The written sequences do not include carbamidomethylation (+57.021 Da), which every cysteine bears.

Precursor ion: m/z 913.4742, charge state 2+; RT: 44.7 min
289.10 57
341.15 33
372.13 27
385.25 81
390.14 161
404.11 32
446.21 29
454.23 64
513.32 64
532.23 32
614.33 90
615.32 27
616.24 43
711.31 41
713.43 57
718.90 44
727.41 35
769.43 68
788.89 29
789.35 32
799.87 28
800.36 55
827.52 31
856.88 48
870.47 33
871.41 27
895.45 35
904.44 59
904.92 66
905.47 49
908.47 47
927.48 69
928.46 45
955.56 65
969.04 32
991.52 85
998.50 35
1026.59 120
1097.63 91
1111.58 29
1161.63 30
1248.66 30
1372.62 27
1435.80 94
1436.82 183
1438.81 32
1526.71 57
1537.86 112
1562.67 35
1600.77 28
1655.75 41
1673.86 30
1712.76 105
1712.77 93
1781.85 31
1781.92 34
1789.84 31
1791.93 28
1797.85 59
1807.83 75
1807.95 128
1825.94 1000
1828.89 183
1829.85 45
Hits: {"CQTPELAAEITVQPIR": 0.99}
PTMs: only the fixed ones
Monoisotopic mass: 1824.9404 Da
Error: -3.6 ppm
Matched intensity: 50%
Cleavages seen: 9 of 15
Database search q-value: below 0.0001
Source protein: Uroporphyrinogen decarboxylase (hemE, A0A3M7LEF6)
Residues: 47-62
Species: Chryseobacterium nematophagum
Order taken from the database: C1-Q2, P4-E5, E9-I10, T11-V12, P14-R16
Identified fragments:
289.10 57 b2
341.15 33 none
372.13 27 b3-H2O
385.25 81 y3
390.14 161 b3
404.11 32 none
446.21 29 none
454.23 64 none
513.32 64 y4
532.23 32 none
614.33 90 none
615.32 27 none
616.24 43 b5
711.31 41 b6-H2O
713.43 57 y6
718.90 44 y13++
727.41 35 none
769.43 68 y14++
788.89 29 none
789.35 32 none
799.87 28 none
800.36 55 b7
827.52 31 none
856.88 48 none
870.47 33 none
871.41 27 b8
895.45 35 none
904.44 59 none
904.92 66 none
905.47 49 none
908.47 47 none
927.48 69 none
928.46 45 none
955.56 65 y8
969.04 32 none
991.52 85 none
998.50 35 none
1026.59 120 y9
1097.63 91 y10
1111.58 29 none
1161.63 30 none
1248.66 30 none
1372.62 27 none
1435.80 94 none
1436.82 183 y13
1438.81 32 none
1526.71 57 none
1537.86 112 y14
1562.67 35 none
1600.77 28 none
1655.75 41 none
1673.86 30 none
1712.76 105 none
1712.77 93 none
1781.85 31 none
1781.92 34 none
1789.84 31 none
1791.93 28 none
1797.85 59 none
1807.83 75 none
1807.95 128 none
1825.94 1000 precursor
1828.89 183 none
1829.85 45 none
Further peaks fit a co-eluting peptide: VMNTMSGIYTLPENVR (2+, m/z 912.96): 446.21 (b4) | 614.33 (y5) | 727.41 (y6) | 991.52 (y8) | 1161.63 (y10) | 1248.66 (y11)

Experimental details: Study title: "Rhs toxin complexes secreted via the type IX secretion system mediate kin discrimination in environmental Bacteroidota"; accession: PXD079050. Taxonomy: Chryseobacterium nematophagum. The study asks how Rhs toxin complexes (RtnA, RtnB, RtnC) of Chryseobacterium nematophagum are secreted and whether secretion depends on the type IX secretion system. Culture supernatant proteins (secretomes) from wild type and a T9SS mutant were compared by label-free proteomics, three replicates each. Sample details: material: culture supernatant (secreted proteins); time: overnight culture; extract: TCA precipitation. Cleavage enzyme: trypsin. Recorded on timsTOF HT.